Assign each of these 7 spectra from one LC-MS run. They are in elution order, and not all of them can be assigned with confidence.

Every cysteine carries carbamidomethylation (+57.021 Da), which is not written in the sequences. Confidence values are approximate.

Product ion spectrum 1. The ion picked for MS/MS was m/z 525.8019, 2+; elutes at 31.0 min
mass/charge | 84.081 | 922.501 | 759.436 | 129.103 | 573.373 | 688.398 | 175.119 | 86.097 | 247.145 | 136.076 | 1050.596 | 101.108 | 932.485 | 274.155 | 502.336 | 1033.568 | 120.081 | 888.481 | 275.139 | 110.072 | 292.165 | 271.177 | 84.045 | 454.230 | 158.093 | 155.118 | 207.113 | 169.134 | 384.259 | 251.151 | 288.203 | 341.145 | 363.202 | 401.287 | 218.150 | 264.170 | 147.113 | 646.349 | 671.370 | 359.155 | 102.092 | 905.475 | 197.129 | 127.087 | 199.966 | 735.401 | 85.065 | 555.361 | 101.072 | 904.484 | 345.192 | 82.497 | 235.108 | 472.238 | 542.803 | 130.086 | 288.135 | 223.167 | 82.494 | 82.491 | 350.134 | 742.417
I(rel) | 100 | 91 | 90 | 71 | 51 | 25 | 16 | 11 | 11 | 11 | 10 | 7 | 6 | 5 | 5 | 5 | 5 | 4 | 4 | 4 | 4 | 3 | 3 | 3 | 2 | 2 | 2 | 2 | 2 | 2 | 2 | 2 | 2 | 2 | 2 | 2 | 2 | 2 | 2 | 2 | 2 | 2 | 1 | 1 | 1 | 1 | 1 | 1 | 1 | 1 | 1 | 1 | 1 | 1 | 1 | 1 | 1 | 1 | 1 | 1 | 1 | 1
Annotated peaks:
175.119 → y1 +R
288.203 → y2 +L
401.287 → y3 +L
502.336 → y4 +T
573.373 → y5 +A
688.398 → y6 +N(deam)
759.436 → y7 +A
922.501 → y8 +Y
292.165 → b2 +KY
363.202 → b3 +A
275.139 → b5(2+) +N(deam)A
158.093 → y1-NH3
271.177 → y2-NH3
384.259 → y3-NH3
555.361 → y5-H2O
671.370 → y6-NH3
742.417 → y7-NH3
904.484 → y8-H2O
905.475 → y8-NH3
274.155 → b2-H2O
345.192 → b3-H2O
101.108 → a1
264.170 → a2
1050.596 → p
207.113 → internal-YA-CO
235.108 → internal-YA
350.134 → internal-YAN(deam)
359.155 → internal-AN(deam)AT
84.081 → imm. K-NH3
86.097 → imm. L/I
136.076 → imm. Y
Assignment: KYAN(deam)ATLLR (99%)

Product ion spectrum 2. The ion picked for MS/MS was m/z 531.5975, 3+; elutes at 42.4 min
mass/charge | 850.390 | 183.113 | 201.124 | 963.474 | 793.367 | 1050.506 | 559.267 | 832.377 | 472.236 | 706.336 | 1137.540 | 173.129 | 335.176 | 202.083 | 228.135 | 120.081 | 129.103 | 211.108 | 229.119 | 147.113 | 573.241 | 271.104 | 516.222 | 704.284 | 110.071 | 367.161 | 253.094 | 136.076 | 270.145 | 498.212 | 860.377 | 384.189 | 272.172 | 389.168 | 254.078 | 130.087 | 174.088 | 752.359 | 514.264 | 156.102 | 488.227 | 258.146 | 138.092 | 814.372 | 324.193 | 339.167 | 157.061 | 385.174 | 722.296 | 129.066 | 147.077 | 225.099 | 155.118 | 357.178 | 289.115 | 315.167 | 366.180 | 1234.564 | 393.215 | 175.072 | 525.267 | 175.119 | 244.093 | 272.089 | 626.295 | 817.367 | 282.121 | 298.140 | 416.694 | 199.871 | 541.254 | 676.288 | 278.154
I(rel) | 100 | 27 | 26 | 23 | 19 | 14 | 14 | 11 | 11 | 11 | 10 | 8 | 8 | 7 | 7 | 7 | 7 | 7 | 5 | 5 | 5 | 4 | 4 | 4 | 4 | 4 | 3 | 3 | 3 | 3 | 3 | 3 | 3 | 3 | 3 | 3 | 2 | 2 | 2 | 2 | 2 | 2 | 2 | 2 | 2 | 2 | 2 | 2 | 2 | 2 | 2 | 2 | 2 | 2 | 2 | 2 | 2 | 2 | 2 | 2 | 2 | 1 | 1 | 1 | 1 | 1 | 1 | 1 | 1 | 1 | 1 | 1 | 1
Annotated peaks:
147.113 → y1 +K
278.154 → y2 +M
335.176 → y3 +G
472.236 → y4 +H
559.267 → y5 +S
706.336 → y6 +F
793.367 → y7 +S
850.390 → y8 +G
963.474 → y9 +I
1050.506 → y10 +S
1137.540 → y11 +S
626.295 → y12(2+) +N
229.119 → b2 +EV
129.103 → y1-H2O
130.087 → y1-NH3
541.254 → y5-H2O
832.377 → y8-H2O
416.694 → y8-H2O(2+)
1234.564 → y12-NH3
211.108 → b2-H2O
324.193 → b3-H2O
525.267 → b5-H2O
201.124 → a2
147.077 → internal-SS-CO
157.061 → internal-SS-H2O
174.088 → internal-NS-CO
175.072 → internal-SS
202.083 → internal-NS
225.099 → internal-SH
228.135 → internal-LN
258.146 → internal-SIG
271.104 → internal-NSS-H2O
282.121 → internal-SHG
289.115 → internal-NSS
315.167 → internal-LNS
110.071 → imm. H
120.081 → imm. F
Assignment: EVLNSSIGSFSHGMK (99%)

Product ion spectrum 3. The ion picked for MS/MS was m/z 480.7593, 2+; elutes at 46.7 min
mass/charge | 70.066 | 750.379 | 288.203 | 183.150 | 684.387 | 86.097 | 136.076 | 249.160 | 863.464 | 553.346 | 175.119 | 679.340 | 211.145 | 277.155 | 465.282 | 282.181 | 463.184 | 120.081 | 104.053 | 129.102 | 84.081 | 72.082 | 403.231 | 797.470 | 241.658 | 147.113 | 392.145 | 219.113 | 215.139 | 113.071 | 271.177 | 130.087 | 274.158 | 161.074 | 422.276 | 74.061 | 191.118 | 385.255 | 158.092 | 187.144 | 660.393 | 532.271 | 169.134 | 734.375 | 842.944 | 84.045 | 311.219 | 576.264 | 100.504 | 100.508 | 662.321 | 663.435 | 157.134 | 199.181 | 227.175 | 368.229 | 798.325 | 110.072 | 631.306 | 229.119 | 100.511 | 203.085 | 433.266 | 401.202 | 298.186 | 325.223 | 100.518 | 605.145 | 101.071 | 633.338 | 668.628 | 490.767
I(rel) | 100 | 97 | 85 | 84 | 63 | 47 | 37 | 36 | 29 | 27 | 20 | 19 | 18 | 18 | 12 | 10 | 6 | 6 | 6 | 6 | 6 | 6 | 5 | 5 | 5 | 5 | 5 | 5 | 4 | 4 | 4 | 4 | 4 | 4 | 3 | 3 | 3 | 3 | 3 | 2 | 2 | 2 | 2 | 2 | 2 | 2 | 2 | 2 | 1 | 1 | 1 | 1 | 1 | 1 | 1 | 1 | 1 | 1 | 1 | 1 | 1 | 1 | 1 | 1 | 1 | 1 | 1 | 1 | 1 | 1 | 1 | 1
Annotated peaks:
175.119 → y1 +R
288.203 → y2 +I
403.231 → y3 +D
532.271 → y4 +E
679.340 → y5 +F
750.379 → y6 +A
863.464 → y7 +I
211.145 → b2 +PI
282.181 → b3 +A
158.092 → y1-NH3
271.177 → y2-NH3
662.321 → y5-NH3
183.150 → a2
191.118 → internal-AF-CO
219.113 → internal-AF
229.119 → internal-DI
392.145 → internal-FED
463.184 → internal-AFED
70.066 → imm. P
84.045 → imm. E-H2O
86.097 → imm. L/I
120.081 → imm. F
Assignment: PIAFEDIR (99%)

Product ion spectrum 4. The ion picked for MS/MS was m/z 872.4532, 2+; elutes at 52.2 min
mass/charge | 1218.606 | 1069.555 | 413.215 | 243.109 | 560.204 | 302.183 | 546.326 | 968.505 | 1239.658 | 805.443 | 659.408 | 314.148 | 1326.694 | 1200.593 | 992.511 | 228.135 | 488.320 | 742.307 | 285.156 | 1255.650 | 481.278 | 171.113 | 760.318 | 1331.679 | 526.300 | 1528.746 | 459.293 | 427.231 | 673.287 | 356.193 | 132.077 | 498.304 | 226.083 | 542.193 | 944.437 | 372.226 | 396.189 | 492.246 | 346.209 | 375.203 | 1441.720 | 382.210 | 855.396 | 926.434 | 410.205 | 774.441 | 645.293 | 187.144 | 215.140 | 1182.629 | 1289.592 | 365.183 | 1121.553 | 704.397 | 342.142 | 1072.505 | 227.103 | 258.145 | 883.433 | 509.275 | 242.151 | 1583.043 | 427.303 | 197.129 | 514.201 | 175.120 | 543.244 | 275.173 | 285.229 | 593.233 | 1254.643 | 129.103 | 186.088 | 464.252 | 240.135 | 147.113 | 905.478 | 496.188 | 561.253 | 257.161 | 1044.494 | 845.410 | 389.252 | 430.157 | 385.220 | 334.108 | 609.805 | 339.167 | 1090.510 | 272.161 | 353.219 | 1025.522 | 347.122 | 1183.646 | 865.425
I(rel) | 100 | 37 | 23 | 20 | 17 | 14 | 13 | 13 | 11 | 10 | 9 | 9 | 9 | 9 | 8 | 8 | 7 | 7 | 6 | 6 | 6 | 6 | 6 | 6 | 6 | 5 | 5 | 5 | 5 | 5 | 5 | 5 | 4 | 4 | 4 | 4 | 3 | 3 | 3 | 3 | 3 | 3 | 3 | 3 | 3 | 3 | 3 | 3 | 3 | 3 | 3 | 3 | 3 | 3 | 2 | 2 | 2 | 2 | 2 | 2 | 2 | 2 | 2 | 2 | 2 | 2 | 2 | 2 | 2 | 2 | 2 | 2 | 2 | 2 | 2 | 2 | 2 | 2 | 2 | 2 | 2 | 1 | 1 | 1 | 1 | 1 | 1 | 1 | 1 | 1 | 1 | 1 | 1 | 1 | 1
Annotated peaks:
175.120 → y1 +R
389.252 → y3 +LT
488.320 → y4 +V
704.397 → y6 +TD
805.443 → y7 +T
968.505 → y8 +Y
1069.555 → y9 +T
1182.629 → y10 +I
1239.658 → y11 +G
1326.694 → y12 +S
1441.720 → y13 +D
1528.746 → y14 +S
215.140 → b2 +IT
561.253 → b6
372.226 → y3-NH3
197.129 → b2-H2O
543.244 → b6-H2O
187.144 → a2
240.135 → internal-SGI-H2O
258.145 → internal-SGI
272.161 → internal-GIT
347.122 → internal-SDSG
Assignment: ITSDSGITYTTDVLTR via the M+1 peak (90%)

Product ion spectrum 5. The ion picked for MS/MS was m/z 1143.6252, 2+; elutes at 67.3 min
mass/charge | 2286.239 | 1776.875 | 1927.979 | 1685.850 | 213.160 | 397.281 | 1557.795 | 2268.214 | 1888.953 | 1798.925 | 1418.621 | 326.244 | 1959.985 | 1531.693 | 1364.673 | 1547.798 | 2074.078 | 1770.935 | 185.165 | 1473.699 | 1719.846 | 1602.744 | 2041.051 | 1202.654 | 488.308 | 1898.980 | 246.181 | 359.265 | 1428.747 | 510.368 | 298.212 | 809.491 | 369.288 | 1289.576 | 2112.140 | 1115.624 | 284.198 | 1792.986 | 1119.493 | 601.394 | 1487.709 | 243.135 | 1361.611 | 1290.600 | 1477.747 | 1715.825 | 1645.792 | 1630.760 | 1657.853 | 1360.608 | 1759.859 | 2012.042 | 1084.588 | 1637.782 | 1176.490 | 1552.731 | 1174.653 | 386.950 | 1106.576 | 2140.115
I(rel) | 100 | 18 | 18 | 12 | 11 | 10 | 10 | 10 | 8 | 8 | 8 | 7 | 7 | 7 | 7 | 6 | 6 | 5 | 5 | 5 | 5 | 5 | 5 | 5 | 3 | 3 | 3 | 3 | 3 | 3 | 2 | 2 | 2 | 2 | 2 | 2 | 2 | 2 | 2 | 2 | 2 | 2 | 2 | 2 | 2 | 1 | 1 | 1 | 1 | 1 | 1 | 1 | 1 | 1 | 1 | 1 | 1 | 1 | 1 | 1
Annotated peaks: -
Assignment: unknown

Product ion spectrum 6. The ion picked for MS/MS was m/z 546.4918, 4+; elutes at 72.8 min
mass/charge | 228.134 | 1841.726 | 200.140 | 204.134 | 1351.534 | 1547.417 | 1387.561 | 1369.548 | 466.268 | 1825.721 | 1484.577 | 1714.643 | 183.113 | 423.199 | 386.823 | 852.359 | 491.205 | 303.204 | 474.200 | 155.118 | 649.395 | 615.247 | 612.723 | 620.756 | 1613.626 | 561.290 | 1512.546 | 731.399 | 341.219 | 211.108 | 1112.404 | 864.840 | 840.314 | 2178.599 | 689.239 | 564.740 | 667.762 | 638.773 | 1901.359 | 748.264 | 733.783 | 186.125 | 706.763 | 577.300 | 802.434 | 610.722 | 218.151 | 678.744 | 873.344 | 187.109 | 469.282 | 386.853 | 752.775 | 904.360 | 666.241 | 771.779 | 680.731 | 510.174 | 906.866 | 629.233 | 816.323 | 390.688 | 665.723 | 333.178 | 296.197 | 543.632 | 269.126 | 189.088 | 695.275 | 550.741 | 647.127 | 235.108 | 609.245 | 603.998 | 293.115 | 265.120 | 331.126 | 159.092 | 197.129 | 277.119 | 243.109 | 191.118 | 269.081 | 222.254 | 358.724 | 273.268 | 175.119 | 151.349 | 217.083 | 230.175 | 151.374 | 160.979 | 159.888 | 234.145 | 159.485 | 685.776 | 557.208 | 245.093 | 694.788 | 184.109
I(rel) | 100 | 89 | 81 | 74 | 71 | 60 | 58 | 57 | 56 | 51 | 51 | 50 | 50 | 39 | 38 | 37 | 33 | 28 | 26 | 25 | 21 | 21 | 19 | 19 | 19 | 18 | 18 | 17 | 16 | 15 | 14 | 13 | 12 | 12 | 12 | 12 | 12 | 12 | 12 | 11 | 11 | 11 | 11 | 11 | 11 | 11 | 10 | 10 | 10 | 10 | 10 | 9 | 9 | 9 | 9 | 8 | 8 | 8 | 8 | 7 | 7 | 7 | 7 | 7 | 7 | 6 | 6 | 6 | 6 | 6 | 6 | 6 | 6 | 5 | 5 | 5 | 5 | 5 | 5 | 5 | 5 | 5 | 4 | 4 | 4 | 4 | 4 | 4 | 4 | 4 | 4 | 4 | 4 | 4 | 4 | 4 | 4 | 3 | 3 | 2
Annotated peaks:
204.134 → y2 +GK
303.204 → y3 +V
466.268 → y4 +Y
1369.548 → y11
1484.577 → y12 +D
816.323 → y13(2+) +F
873.344 → y14(2+) +N
228.134 → b2 +IN
341.219 → b3 +I
1387.561 → b11
186.125 → y2-H2O
187.109 → y2-NH3
577.300 → y5-H2O
1351.534 → y11-H2O
733.783 → y12-H2O(2+)
1613.626 → y13-H2O
864.840 → y14-NH3(2+)
1825.721 → y15-NH3
211.108 → b2-NH3
200.140 → a2
189.088 → internal-SE-CO
217.083 → internal-SE
243.109 → internal-QN
265.120 → internal-EY-CO
293.115 → internal-EY
331.126 → internal-NSE
474.200 → internal-PNFD
Assignment: INIPNFDEFMQNSEYVGK with a calcium ion in place of two protons (+37.947 Da); the site is not settled (90%)

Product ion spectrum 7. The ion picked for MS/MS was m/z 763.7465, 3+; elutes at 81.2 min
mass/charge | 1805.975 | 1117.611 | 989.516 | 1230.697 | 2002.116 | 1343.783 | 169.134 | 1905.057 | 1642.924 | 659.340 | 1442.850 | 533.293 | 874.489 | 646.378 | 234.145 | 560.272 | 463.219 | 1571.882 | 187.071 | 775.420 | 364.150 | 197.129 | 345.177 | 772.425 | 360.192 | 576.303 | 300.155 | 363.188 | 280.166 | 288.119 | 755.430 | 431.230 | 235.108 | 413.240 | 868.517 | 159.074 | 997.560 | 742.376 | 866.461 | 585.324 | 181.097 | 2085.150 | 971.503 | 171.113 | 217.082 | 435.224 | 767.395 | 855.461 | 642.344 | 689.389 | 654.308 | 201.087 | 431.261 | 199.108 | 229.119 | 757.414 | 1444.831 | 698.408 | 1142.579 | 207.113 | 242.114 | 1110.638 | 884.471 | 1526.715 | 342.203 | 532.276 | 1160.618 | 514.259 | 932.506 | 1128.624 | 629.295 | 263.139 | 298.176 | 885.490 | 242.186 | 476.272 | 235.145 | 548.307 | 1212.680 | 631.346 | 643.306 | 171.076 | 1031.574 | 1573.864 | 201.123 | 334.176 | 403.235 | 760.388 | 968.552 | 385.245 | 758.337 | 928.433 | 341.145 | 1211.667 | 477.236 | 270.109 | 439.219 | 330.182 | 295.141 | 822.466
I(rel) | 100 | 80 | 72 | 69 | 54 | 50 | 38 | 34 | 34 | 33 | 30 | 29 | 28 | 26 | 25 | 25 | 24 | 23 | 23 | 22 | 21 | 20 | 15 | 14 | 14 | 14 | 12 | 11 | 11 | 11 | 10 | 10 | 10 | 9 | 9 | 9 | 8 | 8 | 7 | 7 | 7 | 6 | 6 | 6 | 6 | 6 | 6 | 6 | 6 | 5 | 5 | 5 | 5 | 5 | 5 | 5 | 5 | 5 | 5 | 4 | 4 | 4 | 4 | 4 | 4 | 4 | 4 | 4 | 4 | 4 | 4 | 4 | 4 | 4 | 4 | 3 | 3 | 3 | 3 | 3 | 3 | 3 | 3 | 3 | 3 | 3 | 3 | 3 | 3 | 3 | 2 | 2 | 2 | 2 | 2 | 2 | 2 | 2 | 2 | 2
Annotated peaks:
234.145 → y2 +SK
363.188 → y3 +Q(deam)
476.272 → y4 +I
533.293 → y5 +G
646.378 → y6 +L
775.420 → y7 +E
874.489 → y8 +V
989.516 → y9 +D
1117.611 → y10 +K
1230.697 → y11 +I
1343.783 → y12 +I
1442.850 → y13 +V
1571.882 → y14 +E
1642.924 → y15 +A
1905.057 → y17 +VY
2002.116 → y18 +P
187.071 → b2 +AD
288.119 → b3 +T
345.177 → y3-H2O
757.414 → y7-H2O
971.503 → y9-H2O
1212.680 → y11-H2O
2085.150 → y19-H2O
270.109 → b3-H2O
629.295 → b6-H2O
928.433 → b9-H2O
642.344 → b12-NH3(2+)
159.074 → a2
169.134 → internal-PV-CO
171.113 → internal-LG
181.097 → internal-TP-H2O
197.129 → internal-PV
199.108 → internal-TP
201.087 → internal-AE
201.123 → internal-EV-CO
207.113 → internal-YA-CO
217.082 → internal-DT
229.119 → internal-EV
235.108 → internal-YA
235.145 → internal-VY-CO
242.186 → internal-IK
263.139 → internal-VY
280.166 → internal-TPV-H2O
298.176 → internal-TPV
300.155 → internal-AEV
334.176 → internal-VYA
342.203 → internal-EVI
360.192 → internal-PVY
364.150 → internal-YAE
413.240 → internal-AEVI
431.230 → internal-PVYA
463.219 → internal-VYAE
560.272 → internal-PVYAE
659.340 → internal-PVYAEV
Assignment: ADTPVYAEVIIKDVELGIQ(deam)SK (99%)

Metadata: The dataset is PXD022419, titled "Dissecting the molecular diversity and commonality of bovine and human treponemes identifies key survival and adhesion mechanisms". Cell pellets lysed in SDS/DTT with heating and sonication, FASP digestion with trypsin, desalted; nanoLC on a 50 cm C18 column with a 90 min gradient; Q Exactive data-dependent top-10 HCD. Recorded for this sample: organism: Treponema phagedenis; material: cell pellet. Protein digestion was performed with trypsin. Acquired on Q Exactive.